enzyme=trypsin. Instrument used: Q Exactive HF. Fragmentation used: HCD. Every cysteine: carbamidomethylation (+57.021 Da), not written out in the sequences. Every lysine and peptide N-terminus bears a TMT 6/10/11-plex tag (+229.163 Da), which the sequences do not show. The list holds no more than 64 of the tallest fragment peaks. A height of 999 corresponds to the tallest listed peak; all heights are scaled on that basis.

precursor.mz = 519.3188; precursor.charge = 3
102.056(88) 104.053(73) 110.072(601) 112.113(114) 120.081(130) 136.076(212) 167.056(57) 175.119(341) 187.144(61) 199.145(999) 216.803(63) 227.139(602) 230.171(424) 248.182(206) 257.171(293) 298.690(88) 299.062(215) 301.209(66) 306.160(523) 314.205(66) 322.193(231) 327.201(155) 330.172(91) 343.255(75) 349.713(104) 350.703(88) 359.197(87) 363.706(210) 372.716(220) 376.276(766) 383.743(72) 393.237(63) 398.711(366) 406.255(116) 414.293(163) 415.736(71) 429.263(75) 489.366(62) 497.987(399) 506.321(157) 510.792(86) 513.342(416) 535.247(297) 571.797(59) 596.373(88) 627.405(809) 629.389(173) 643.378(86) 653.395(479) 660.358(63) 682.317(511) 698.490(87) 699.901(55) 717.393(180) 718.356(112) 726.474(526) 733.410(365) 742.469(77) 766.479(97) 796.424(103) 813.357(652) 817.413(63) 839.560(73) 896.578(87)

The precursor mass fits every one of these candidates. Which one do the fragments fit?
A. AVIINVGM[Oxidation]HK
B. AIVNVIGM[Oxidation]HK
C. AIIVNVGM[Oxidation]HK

B, AIVNVIGM[Oxidation]HK. Matches (b and y ions) = 9 for A, 12 for B and 10 for C.

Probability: 0.99
Fragment assignments: {"104.05": "Imm-M", "110.07": "Imm-H", "230.17": "cleaved tag", "257.17": "y2++", "301.21": "b1", "327.20": "y4-CH4SO++", "359.20": "y4++", "376.28": "y1", "383.74": "y5-CH4SO++", "414.29": "b2", "415.74": "y5++", "497.99": "parent-CH4SO+++", "513.34": "y2", "596.37": "y3-CH4SO", "627.41": "b4", "653.40": "y4-CH4SO", "717.39": "y4", "726.47": "b5", "766.48": "y5-CH4SO", "839.56": "b6", "896.58": "b7"}